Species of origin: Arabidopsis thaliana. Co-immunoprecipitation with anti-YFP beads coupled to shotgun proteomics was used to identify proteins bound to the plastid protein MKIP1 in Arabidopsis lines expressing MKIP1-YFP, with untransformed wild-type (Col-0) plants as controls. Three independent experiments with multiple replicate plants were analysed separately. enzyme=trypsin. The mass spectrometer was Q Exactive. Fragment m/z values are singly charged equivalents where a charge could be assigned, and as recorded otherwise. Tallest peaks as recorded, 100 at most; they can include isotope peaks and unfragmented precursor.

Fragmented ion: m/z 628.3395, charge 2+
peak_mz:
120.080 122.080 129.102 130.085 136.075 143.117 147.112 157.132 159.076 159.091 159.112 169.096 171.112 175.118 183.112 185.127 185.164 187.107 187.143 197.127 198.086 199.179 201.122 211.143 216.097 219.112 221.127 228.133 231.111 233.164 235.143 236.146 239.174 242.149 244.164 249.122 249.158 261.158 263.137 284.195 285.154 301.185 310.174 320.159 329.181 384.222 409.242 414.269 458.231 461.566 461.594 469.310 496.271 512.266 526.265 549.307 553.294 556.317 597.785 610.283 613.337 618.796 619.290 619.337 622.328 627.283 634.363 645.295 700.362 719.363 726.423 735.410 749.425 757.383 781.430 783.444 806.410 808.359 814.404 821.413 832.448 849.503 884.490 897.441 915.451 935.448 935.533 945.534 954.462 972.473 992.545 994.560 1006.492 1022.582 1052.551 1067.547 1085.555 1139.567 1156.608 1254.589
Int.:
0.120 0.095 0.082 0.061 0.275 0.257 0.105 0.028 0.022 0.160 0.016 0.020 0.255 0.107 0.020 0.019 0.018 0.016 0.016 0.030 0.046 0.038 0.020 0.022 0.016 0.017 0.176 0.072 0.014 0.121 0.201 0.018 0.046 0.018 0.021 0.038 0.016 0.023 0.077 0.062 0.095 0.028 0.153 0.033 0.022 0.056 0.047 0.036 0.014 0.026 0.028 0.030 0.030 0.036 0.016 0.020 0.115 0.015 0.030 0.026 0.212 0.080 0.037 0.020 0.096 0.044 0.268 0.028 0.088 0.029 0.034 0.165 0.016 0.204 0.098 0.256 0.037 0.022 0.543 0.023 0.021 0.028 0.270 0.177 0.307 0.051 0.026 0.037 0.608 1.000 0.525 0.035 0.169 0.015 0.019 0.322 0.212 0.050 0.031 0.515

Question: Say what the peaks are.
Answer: 120.08 = imm(F); 129.10 = y1-H2O; 130.09 = y1-NH3; 136.08 = imm(Y); 143.12 = a2; 147.11 = y1; 159.08 = internal-GT; 159.11 = internal-SV-CO; 169.10 = internal-SV-H2O; 171.11 = b2; 187.11 = internal-SV; 198.09 = internal-GTG-H2O; 216.10 = internal-GTG; 235.14 = internal-VY-CO; 236.15 = internal-VY-CO M+1; 263.14 = internal-VY; 284.20 = b3; 310.17 = y2; 329.18 = internal-LGTG; 409.24 = y3; 458.23 = y9++; 496.27 = y4; 553.29 = y5; 700.36 = y6; 757.38 = y7; 814.40 = y8; 897.44 = y9-H2O; 915.45 = y9; 954.46 = y10-H2O; 972.47 = y10; 1067.55 = y11-H2O; 1085.56 = y11

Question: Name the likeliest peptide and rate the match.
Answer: GLLGTGGFGSVYK [confident]

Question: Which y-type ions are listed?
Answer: y1, y2, y3, y4, y5, y6, y7, y8, y9, y10 and y11.

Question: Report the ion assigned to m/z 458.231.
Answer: m/z 458.231 is assigned as y9++, that is, the last 9 residues (TGGFGSVYK), charge 2+.

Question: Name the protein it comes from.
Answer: L-type lectin-domain containing receptor kinase IV.1 (LECRK41, O80939), residues 351 to 363; number of other genes with the same peptide: 2.

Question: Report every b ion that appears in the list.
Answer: b2 and b3.